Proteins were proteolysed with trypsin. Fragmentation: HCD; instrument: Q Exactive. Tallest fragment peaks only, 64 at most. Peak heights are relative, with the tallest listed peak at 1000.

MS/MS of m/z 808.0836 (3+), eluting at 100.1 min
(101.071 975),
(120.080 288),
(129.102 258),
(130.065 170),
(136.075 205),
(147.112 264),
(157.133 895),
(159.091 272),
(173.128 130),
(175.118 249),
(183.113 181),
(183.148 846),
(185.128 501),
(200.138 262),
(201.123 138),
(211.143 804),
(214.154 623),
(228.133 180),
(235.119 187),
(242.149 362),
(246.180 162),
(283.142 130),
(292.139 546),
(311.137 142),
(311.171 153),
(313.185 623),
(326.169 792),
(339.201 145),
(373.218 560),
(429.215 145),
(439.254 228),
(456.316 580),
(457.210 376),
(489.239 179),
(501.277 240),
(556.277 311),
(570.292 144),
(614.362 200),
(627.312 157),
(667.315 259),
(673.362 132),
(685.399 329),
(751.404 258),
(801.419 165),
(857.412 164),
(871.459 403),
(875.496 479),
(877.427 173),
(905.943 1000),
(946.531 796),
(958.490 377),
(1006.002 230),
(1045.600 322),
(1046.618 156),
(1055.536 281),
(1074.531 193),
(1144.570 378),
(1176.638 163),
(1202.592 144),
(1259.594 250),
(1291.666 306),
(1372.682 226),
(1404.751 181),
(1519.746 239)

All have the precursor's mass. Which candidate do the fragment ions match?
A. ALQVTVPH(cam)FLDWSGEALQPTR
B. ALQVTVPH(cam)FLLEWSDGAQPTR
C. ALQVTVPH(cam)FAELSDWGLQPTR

Chosen: A (ALQVTVPH(cam)FLDWSGEALQPTR). Tally of matched b and y ions: 17 for A, 12 for B and 12 for C.

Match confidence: good
Ions assigned: 175.118 = y1; 373.218 = y3; 501.277 = y4; 614.362 = y5; 685.399 = y6; 871.459 = y8; 958.490 = y9; 1144.570 = y10; 1259.594 = y11; 1372.682 = y12; 1519.746 = y13; 857.412 = y14^2; 905.943 = y15^2; 1006.002 = y17^2; 1055.536 = y18^2; 185.128 = b2; 313.185 = b3; 157.133 = a2; 339.201 = internal LQP; 667.315 = internal PH(cam)FLD; 101.071 = Imm-Q; 120.080 = Imm-F; 159.091 = Imm-W